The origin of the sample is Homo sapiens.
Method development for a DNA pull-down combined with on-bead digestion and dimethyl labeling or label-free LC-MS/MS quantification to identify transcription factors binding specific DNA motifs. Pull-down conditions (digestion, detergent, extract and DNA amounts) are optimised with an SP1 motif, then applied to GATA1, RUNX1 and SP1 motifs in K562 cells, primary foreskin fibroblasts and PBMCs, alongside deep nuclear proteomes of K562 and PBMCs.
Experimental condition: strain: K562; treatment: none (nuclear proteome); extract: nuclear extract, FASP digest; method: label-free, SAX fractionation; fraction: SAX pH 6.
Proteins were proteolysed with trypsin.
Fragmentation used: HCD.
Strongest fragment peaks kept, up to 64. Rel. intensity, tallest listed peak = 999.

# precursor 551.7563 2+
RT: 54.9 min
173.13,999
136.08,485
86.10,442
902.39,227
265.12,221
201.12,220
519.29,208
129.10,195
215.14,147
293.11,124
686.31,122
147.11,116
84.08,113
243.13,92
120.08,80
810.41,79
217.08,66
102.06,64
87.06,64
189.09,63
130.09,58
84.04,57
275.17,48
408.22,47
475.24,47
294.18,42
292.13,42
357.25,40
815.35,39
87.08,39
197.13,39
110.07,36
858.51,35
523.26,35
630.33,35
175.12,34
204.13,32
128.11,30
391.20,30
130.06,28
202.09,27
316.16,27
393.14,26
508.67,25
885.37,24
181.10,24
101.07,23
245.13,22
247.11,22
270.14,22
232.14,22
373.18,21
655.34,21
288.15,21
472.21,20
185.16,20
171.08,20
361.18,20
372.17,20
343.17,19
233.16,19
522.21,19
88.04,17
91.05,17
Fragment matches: y1 +K at 147.11 | y2 +F at 294.18 | y3 +N at 408.22 | y5 +YN[+0.9840] at 686.31 | y6 +E at 815.35 | y7 +S at 902.39 | b2 +SL at 201.12 | b3 +S at 288.15 | y1-18 at 129.10 | y1-17 at 130.09 | y3-17 at 391.20 | b3-18 at 270.14 | a2 at 173.13 | int(SE-28) at 189.09 | int(SE) at 217.08 | int(EY-28) at 265.12 | int(EY) at 293.11 | int(YN[+0.9840]N) at 393.14 | immonium E-18 at 84.04 | immonium K-17 at 84.08 | immonium L/I at 86.10 | immonium N at 87.06 | immonium E at 102.06 | immonium F at 120.08 | immonium Y at 136.08
Call: SLSEYN[+0.9840]NFK, probability 0.98
Precursor error: +0.2 ppm
Intensity explained: 73%
From protein: DNA-directed RNA polymerase II subunit RPB1 (POLR2A, P24928)
Residues: 759-767
Order taken from the database: S1-L2, Y5-N6